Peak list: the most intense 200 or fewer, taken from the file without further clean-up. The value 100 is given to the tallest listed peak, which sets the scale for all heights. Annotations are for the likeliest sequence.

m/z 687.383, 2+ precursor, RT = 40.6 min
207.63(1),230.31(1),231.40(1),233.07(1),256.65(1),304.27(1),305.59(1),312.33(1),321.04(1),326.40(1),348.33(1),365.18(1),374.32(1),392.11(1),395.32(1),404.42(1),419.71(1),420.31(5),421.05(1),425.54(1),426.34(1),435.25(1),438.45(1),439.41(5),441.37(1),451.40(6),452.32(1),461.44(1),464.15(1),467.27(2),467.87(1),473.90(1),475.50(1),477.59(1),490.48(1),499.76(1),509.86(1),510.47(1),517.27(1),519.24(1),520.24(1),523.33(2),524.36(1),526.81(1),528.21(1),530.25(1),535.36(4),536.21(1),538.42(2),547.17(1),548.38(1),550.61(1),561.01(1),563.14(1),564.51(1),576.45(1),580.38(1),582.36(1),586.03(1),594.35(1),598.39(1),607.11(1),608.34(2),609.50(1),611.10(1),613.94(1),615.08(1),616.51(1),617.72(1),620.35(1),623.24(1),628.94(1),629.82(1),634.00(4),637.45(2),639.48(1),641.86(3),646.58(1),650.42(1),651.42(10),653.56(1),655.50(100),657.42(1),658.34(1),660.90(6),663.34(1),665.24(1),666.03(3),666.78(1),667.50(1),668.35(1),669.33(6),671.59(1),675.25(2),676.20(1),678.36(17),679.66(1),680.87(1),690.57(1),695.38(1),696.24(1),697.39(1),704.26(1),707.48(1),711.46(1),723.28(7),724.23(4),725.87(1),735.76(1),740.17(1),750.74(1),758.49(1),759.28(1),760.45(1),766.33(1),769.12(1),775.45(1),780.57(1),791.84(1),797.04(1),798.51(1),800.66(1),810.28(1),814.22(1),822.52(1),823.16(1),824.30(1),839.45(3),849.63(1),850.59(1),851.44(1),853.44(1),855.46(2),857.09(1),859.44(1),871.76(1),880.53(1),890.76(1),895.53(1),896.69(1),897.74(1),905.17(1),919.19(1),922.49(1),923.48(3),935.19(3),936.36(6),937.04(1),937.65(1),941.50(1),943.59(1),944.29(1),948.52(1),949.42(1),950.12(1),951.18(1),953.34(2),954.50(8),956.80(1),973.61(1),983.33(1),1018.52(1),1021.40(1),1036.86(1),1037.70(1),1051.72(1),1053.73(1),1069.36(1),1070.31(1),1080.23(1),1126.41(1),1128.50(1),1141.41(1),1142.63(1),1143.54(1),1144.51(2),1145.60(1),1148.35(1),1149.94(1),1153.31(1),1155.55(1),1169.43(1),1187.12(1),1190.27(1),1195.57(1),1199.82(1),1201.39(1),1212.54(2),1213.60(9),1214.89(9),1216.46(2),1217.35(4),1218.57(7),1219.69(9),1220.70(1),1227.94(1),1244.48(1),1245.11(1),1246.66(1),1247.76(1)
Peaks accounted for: 420.31 (b1); 451.40 (y1); 452.32 (y1 13C); 651.42 (y3); 678.36 (precursor-H2O^2+); 723.28 (b4); 724.23 (b4 13C); 923.48 (b6); 954.50 (y6)
Proposed peptide: [+304.2071]-DGMDTVK[+304.2071]
Match confidence: very strong, 99%
Close rivals: -
Chemical formula: C46[13C]14H102N10[15N]4O19S; Intensity explained: 17%; Taxon: Homo sapiens; Measured neutral mass: 1372.751 Da; Stretches of unproven order: G2-D4, T5-V6

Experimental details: The sample analysed here came from Homo sapiens. Sample conditions: material: cultured cells; health: pancreatic ductal adenocarcinoma (KRAS mutant); extract: total peptides (global proteome); multiplexed conditions: SCH772984 1 uM vs vehicle (DMSO), 1 h and 24 h; fraction: 15. The peptides result from digestion with trypsin. Instrument: Orbitrap Fusion Lumos (fragmentation by CID). Fragment m/z values are accurate only to about 0.5.